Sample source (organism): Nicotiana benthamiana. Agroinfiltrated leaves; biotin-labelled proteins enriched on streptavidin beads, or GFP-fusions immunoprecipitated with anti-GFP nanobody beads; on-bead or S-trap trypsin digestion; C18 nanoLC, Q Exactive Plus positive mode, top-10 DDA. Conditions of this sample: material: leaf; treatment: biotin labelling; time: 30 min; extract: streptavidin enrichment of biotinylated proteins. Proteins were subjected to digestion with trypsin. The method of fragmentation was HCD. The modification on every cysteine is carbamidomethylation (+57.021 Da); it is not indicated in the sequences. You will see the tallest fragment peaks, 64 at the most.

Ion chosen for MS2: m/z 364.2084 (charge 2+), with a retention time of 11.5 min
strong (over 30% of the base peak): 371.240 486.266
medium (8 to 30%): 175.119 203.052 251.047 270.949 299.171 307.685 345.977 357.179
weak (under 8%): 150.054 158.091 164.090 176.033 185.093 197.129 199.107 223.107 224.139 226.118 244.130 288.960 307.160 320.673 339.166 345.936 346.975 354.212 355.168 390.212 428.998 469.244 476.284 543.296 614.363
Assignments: no ion series assigned
Shortlist: unknown
Precursor neutral mass: 726.402 Da